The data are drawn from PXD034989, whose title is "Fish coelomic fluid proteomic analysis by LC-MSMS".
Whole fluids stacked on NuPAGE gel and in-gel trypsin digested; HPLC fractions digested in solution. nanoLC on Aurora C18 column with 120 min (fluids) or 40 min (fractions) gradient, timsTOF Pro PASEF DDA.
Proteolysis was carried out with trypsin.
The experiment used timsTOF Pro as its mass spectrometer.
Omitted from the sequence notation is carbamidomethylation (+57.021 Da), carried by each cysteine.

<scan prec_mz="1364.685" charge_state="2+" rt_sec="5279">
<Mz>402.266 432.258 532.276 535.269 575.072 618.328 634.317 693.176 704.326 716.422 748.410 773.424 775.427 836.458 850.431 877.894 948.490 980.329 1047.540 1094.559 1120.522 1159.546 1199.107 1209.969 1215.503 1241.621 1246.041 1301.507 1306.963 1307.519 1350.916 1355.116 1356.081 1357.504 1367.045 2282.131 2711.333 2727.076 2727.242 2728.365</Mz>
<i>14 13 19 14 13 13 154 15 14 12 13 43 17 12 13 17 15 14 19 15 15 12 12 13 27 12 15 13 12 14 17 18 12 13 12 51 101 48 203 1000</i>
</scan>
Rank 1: SVFNAKTAELMSHHQVEVNQSFPK, weak, 60% / SLEDTVRDEHAFLQRHYPSLASR isolated at M+1, very weak, 5% / something unlisted, very weak, 35%
The fragments do not clearly separate these candidates.
Peaks accounted for (first sequence): precursor at 2728.365, y9 at 1047.540, b9 at 948.490, b7 at 748.410